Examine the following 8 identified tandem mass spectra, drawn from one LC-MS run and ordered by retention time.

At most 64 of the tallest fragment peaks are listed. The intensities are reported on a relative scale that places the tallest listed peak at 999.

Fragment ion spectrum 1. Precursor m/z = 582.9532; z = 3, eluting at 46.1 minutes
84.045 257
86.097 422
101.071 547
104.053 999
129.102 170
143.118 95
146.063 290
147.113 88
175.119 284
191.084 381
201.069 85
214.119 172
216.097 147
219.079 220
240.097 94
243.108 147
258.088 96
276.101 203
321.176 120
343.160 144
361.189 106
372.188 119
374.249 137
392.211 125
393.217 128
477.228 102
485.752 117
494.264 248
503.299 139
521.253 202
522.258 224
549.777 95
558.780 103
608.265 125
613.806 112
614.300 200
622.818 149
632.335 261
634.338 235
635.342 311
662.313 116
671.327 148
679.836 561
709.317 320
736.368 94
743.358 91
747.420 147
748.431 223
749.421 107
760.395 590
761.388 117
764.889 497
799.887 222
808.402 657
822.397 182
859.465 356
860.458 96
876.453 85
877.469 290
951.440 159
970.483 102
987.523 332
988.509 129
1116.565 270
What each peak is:
| m/z | ion |
|---|---|
| 84.045 | imm E-H2O |
| 86.097 | imm L/I |
| 101.071 | imm Q |
| 104.053 | imm M |
| 175.119 | y1 |
| 191.084 | a2 |
| 201.069 | b2-H2O |
| 219.079 | b2 |
| 243.108 | int(NQ) |
| 258.088 | b3-H2O |
| 276.101 | b3 |
| 372.188 | y6-NH3^2 |
| 374.249 | y3 |
| 485.752 | y8-NH3^2 |
| 494.264 | y8^2 |
| 503.299 | y4 |
| 549.777 | y9-H2O^2 |
| 558.780 | y9^2 |
| 613.806 | y10-H2O^2 |
| 614.300 | y10-NH3^2 |
| 622.818 | y10^2 |
| 632.335 | y5 |
| 671.327 | y11-NH3^2 |
| 679.836 | y11^2 |
| 743.358 | y6-NH3 |
| 760.395 | y6 |
| 764.889 | y13^2 |
| 799.887 | y14-NH3^2 |
| 808.402 | y14^2 |
| 859.465 | y7 |
| 970.483 | y8-NH3 |
| 987.523 | y8 |
| 1116.565 | y9 |
Sequences that fit:
1) MSGLNQEQVQEEAKR - 99%
Modifications: none
Calculated mass: 1745.8366 Da
Looks chimeric with: ASQELIEASSK (2+), giving y1 147.113, y3 321.176, y4 392.211, y5 521.253, y6 634.338, y7 747.420

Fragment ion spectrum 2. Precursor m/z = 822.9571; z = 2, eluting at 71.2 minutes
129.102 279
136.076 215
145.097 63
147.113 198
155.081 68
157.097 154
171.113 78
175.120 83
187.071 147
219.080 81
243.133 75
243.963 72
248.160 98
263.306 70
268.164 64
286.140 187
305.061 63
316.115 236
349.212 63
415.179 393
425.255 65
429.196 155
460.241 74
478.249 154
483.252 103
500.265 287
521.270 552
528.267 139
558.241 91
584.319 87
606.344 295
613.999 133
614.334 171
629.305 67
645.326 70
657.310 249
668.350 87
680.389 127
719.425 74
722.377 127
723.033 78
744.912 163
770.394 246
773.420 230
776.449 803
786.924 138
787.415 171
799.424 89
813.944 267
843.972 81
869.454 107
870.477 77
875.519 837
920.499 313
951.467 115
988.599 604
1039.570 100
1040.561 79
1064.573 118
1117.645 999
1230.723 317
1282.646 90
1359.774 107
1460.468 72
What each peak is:
| m/z | ion |
|---|---|
| 129.102 | a2 |
| 147.113 | y1 |
| 157.097 | b2 |
| 171.113 | int(GI) |
| 187.071 | int(GE) |
| 243.133 | int(EI) |
| 248.160 | y2 |
| 286.140 | b3 |
| 316.115 | int(GEE) |
| 349.212 | y3 |
| 415.179 | b4 |
| 429.196 | int(GEEI) |
| 460.241 | y4-H2O |
| 478.249 | y4 |
| 528.267 | b5 |
| 606.344 | y5 |
| 657.310 | b6 |
| 680.389 | y12^2 |
| 719.425 | y6 |
| 744.912 | y13^2 |
| 770.394 | b7 |
| 773.420 | y14^2 |
| 776.449 | y7 |
| 813.944 | parent-H2O^2 |
| 869.454 | b8 |
| 875.519 | y8 |
| 988.599 | y9 |
| 1039.570 | b10 |
| 1117.645 | y10 |
| 1230.723 | y11 |
| 1359.774 | y12 |
Sequences that fit:
1) VGEEIEIVGIKETTK - 99%
Modifications: none
Calculated mass: 1643.8982 Da

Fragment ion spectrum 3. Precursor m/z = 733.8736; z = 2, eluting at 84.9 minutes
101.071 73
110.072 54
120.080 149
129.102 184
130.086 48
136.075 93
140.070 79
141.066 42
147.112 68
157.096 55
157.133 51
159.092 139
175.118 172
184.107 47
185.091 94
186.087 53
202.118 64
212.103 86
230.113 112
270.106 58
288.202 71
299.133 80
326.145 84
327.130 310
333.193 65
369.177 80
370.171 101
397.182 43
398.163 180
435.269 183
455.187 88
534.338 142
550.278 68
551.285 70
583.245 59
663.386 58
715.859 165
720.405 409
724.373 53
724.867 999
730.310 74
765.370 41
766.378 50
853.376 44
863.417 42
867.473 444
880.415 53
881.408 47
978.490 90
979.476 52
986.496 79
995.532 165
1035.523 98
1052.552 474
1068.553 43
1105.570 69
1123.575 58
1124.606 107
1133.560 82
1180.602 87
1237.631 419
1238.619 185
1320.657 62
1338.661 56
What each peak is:
| m/z | ion |
|---|---|
| 101.071 | a1 |
| 120.080 | imm F |
| 175.118 | y1 |
| 186.087 | int(GQ) |
| 202.118 | a2 |
| 212.103 | b2-H2O |
| 230.113 | b2 |
| 270.106 | b3-NH3 |
| 288.202 | y2 |
| 326.145 | b4-H2O |
| 327.130 | b4-NH3 |
| 397.182 | b5-H2O |
| 398.163 | b5-NH3 |
| 435.269 | y3 |
| 455.187 | b6-NH3 |
| 534.338 | y4 |
| 583.245 | b7-NH3 |
| 663.386 | y5 |
| 720.405 | y6 |
| 724.867 | parent-H2O^2 |
| 730.310 | b8-NH3 |
| 867.473 | y7 |
| 978.490 | y8-NH3 |
| 995.532 | y8 |
| 1035.523 | y9-NH3 |
| 1052.552 | y9 |
| 1105.570 | y10-H2O |
| 1123.575 | y10 |
| 1180.602 | y11 |
| 1237.631 | y12 |
| 1320.657 | y13-H2O |
| 1338.661 | y13 |
Sequences that fit:
1) QTGGAGQFGEVFLR - 99%
Modifications: none
Calculated mass: 1465.7314 Da

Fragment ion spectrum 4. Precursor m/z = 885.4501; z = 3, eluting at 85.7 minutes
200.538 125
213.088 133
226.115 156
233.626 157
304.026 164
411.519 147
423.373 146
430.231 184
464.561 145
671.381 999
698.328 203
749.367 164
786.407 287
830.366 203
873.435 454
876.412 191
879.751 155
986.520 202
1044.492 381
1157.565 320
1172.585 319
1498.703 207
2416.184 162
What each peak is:
| m/z | ion |
|---|---|
| 213.088 | int(PD) |
| 671.381 | y6 |
| 786.407 | y7 |
| 873.435 | y8 |
| 986.520 | y9 |
| 1044.492 | b10 |
| 1157.565 | b11 |
| 1172.585 | y11 |
Sequences that fit:
1) ITKADGSQENLPDLGELSDPALQSR - 90%
Modifications: none
Calculated mass: 2653.3195 Da

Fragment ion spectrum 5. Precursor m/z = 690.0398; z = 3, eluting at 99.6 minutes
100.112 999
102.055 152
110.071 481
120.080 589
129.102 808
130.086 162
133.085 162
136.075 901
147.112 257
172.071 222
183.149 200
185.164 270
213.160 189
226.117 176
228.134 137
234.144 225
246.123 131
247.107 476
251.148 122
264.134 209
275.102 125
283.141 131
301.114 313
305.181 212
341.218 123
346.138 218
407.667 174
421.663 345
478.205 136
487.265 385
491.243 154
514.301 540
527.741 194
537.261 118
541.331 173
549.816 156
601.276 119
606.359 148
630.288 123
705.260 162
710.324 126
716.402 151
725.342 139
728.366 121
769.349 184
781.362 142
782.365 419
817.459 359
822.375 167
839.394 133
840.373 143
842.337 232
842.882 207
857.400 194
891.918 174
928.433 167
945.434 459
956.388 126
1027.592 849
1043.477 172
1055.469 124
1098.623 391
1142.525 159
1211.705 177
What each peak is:
| m/z | ion |
|---|---|
| 102.055 | imm E |
| 129.102 | y1-H2O |
| 130.086 | y1-NH3 |
| 147.112 | y1 |
| 172.071 | b2 |
| 301.114 | b3 |
| 341.218 | int(LNL) |
| 487.265 | y4 |
| 514.301 | y9^2 |
| 541.331 | int(PITTK) |
| 549.816 | y10^2 |
| 606.359 | y11^2 |
| 716.402 | y6 |
| 817.459 | y7 |
| 839.394 | b8-H2O |
| 840.373 | b8-NH3 |
| 857.400 | b8 |
| 1027.592 | y9 |
| 1098.623 | y10 |
| 1211.705 | y11 |
Sequences that fit:
1) NGETDLNLLAPITTKPWGK - 99%
Modifications: none
Calculated mass: 2067.1001 Da

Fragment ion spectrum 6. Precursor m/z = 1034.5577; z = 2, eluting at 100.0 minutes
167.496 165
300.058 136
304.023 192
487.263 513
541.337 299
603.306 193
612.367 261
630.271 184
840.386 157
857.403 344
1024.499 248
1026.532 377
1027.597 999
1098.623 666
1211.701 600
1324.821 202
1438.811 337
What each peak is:
| m/z | ion |
|---|---|
| 487.263 | y4 |
| 541.337 | int(PITTK) |
| 630.271 | b6 |
| 840.386 | b8-NH3 |
| 857.403 | b8 |
| 1024.499 | b10-NH3 |
| 1027.597 | y9 |
| 1098.623 | y10 |
| 1211.701 | y11 |
| 1324.821 | y12 |
Sequences that fit:
1) NGETDLNLLAPITTKPWGK - 90%
Modifications: none
Calculated mass: 2067.1001 Da

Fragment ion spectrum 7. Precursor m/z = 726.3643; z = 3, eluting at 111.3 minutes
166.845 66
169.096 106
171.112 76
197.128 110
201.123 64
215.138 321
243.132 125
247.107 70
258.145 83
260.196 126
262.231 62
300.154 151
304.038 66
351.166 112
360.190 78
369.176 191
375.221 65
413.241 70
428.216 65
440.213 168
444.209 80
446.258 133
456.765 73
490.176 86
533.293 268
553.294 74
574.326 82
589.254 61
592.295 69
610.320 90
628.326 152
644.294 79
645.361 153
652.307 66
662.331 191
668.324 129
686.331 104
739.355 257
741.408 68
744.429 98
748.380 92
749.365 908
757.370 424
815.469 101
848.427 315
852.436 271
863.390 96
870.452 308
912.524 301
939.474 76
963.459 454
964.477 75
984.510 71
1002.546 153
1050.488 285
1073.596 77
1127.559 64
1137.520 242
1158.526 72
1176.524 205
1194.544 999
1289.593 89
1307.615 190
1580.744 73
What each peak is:
| m/z | ion |
|---|---|
| 171.112 | int(LG) |
| 201.123 | int(LS) |
| 215.138 | a2 |
| 243.132 | b2 |
| 258.145 | y5-H2O^2 |
| 260.196 | y2 |
| 300.154 | int(ALD) |
| 369.176 | b4-H2O |
| 375.221 | y3 |
| 440.213 | b5-H2O |
| 446.258 | y4 |
| 533.293 | y5 |
| 553.294 | b6-H2O |
| 589.254 | y12-NH3^2 |
| 662.331 | y6 |
| 668.324 | b7-H2O |
| 686.331 | b7 |
| 739.355 | b8-H2O |
| 749.365 | y7 |
| 757.370 | b8 |
| 848.427 | y8 |
| 852.436 | b9-H2O |
| 870.452 | b9 |
| 963.459 | y9 |
| 1050.488 | y10 |
| 1137.520 | y11 |
| 1176.524 | y12-H2O |
| 1194.544 | y12 |
| 1307.615 | y13 |
Sequences that fit:
1) ELSGALDALLGSSDVSESADIK - 99%
Modifications: none
Calculated mass: 2176.0747 Da

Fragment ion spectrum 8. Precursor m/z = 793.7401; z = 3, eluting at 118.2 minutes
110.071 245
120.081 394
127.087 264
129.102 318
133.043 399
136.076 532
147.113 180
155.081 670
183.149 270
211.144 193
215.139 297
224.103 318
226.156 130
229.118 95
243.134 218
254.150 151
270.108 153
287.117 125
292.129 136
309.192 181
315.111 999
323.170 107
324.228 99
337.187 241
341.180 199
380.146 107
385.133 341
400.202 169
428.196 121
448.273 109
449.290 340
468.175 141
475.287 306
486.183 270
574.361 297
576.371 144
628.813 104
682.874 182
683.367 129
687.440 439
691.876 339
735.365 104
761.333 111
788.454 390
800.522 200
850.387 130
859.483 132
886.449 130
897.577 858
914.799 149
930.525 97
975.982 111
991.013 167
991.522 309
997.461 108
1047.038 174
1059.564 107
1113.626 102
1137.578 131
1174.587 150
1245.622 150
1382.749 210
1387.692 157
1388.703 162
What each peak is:
| m/z | ion |
|---|---|
| 120.081 | imm F |
| 129.102 | y1-H2O |
| 136.076 | imm Y |
| 147.113 | y1 |
| 215.139 | a2 |
| 243.134 | b2 |
| 270.108 | int(PGD) |
| 324.228 | int(PII) |
| 380.146 | int(SYE) |
| 385.133 | int(PGDD) |
| 449.290 | y9^2 |
| 475.287 | y5 |
| 486.183 | int(PGDDT) |
| 574.361 | y6 |
| 682.874 | y14-H2O^2 |
| 683.367 | y14-NH3^2 |
| 687.440 | y7 |
| 691.876 | y14^2 |
| 800.522 | y8 |
| 850.387 | b7 |
| 897.577 | y9 |
| 997.461 | b8 |
| 1382.749 | y14 |
Sequences that fit:
1) ELLDSYEFPGDDTPIIVGSALK - 90%
Modifications: none
Calculated mass: 2378.1893 Da

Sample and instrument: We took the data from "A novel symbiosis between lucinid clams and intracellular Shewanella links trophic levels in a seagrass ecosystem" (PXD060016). Metaproteomic study of gill tissue from the lucinid clam Loripes orbiculatus collected in intertidal seagrass meadows at two sites, characterising the sulfur-oxidizing symbiont and a novel intracellular Shewanella symbiont. Twenty specimens (10 per site) were analysed. Conditions of this sample: organism: Loripes orbiculatus with symbionts (Candidatus Thiodiazotropha taylori, Shewanella sp.); material: gill tissue; setting: intertidal seagrass sediment. Digestion was done with trypsin. The instrument was Q Exactive HF, and the fragmentation method was HCD.